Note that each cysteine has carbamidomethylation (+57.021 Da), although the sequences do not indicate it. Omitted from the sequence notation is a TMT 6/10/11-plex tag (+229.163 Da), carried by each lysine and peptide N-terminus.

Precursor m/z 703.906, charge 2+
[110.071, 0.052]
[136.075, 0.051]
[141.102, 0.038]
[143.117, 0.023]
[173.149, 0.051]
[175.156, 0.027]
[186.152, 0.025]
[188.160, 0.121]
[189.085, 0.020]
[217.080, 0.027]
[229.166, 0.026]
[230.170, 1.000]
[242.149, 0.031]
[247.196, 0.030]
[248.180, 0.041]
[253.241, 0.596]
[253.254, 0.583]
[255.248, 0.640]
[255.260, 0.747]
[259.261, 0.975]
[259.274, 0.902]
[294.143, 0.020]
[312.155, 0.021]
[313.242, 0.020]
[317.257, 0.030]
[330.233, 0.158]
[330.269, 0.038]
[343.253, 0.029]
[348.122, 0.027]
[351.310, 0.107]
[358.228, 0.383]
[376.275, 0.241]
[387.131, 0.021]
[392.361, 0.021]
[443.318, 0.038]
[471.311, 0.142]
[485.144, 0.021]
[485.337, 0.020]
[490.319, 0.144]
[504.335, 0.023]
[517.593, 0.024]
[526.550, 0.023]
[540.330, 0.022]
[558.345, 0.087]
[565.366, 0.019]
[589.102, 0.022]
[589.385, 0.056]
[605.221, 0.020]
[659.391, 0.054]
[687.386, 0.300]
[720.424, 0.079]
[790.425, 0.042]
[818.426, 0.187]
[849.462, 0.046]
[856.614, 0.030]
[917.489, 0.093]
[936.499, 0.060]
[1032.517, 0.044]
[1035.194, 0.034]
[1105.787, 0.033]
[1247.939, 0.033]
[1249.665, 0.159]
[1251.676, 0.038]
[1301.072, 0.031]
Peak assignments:
mz,ion
376.275,y(1)
490.319,y(2)
589.385,y(3)
720.424,y(4)
849.462,y(5)
936.499,y(6)
358.228,b(1)
471.311,b(2)
558.345,b(3)
687.386,b(4)
818.426,b(5)
917.489,b(6)
540.330,b(3)-H2O
330.233,a(1)
443.318,a(2)
659.391,a(4)
790.425,a(5)
348.122,int. SEM
230.170,whole tag
Candidates:
  QLSEMVNK (99%)
PTMs: only the fixed ones; Elemental formula: C55[13C]8H109N13[15N]2O18S; Intensity explained: 35%; Bond coverage: 7 of 7; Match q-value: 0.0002; Source protein: Acetyl-coenzyme A synthetase (MGAL_10B012949, A0A8B6CTX1); Residues: 146-153

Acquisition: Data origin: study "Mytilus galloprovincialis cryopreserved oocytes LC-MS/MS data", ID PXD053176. The origin of the sample is Mytilus galloprovincialis. The sample: material: oocytes; multiplexed conditions: seawater control, DMSO 1.5 M, ethylene glycol 1.5 M, each cryoprotectant with flash freezing or monitored slow freezing; fraction: 5. Digestion protease: trypsin. The mass spectrometer was LTQ Orbitrap Elite.